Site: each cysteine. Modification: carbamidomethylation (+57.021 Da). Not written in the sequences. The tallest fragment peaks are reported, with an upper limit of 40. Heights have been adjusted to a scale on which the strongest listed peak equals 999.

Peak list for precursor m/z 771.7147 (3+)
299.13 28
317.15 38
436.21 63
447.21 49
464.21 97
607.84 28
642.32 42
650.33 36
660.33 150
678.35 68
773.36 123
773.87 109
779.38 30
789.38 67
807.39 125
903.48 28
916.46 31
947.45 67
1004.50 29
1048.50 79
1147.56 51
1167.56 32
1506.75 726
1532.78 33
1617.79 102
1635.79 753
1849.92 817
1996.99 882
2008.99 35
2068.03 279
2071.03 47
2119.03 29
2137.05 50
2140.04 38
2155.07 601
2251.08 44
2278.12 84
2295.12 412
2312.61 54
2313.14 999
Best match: GTSAFK(+86.04)EPVYVTSFCHQLR (fairly confident, 90%)
Elemental formula: C104H157N27O31S
Monoisotopic mass: 2312.1260 Da
Explained intensity: 82%
Cleavages seen: 9 of 18
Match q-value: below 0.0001
Source protein: Broad substrate specificity ATP-binding cassette transporter ABCG2 (Abcg2, Q7TMS5)
Protein positions: 360-378
Order not shown by the fragments: G1-T2, P8-Y10, S13-R19
Peaks accounted for: 299.13 is b4-18, 317.15 is b4, 464.21 is b5, 660.33 is b6-18, 678.35 is b6, 789.38 is b7-18, 807.39 is b7, 916.46 is y14-18^2, 947.45 is y7, 1048.50 is y8, 1147.56 is y9, 1506.75 is y12, 1617.79 is y13-18, 1635.79 is y13, 1849.92 is y14, 1996.99 is y15, 2068.03 is y16, 2137.05 is y17-18, 2155.07 is y17, 2313.14 is precursor

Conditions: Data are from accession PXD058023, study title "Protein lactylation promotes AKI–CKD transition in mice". The sample analysed here came from Mus musculus. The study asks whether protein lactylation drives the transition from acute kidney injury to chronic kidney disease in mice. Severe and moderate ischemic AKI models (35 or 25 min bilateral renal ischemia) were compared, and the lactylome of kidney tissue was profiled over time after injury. Experimental condition: material: kidney. Enzyme: trypsin. Instrument: timsTOF Pro. Charge deconvolution was applied to those fragments whose charge was readable.